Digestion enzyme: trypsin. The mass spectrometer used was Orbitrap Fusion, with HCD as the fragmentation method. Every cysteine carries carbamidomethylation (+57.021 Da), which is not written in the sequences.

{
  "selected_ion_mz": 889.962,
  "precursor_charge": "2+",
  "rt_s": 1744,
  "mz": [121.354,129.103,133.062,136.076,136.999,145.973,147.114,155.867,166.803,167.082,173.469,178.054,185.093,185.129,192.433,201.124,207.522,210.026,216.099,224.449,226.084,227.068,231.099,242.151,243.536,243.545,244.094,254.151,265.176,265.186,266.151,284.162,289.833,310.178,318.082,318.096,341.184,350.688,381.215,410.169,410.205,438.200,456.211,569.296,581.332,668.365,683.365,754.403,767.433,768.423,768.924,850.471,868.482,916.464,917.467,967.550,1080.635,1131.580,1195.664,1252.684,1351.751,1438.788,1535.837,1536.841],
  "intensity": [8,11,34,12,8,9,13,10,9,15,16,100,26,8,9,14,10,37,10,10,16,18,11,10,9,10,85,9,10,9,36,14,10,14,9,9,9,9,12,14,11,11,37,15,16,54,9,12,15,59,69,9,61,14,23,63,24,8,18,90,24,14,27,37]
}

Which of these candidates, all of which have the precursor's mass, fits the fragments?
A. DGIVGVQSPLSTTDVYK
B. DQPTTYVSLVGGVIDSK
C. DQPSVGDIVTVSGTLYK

DQPSVGDIVTVSGTLYK (C). Matching the b and y ions to the spectrum gives 2 for A, 5 for B and 15 for C.

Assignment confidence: 99%
Interpreted peaks: [(129.103, "y(1)-H2O"), (136.076, "Imm-Y"), (147.114, "y(1)"), (167.082, "internal-PS-H2O"), (185.093, "internal-PS"), (201.124, "internal-VT"), (216.099, "a(2)"), (226.084, "b(2)-H2O"), (227.068, "b(2)-NH3"), (244.094, "b(2)"), (266.151, "internal-PSV-H2O"), (284.162, "internal-PSV"), (310.178, "y(2)"), (341.184, "internal-PSVG"), (410.169, "b(4)-H2O"), (456.211, "internal-PSVGD"), (569.296, "internal-PSVGDI"), (581.332, "y(5)"), (668.365, "y(6)"), (767.433, "y(7)"), (768.423, "y(15)^2"), (768.924, "y(15)^2 isotope"), (850.471, "y(8)-H2O"), (868.482, "y(8)"), (967.550, "y(9)"), (1080.635, "y(10)"), (1195.664, "y(11)"), (1252.684, "y(12)"), (1351.751, "y(13)"), (1438.788, "y(14)"), (1535.837, "y(15)"), (1536.841, "y(15) isotope")]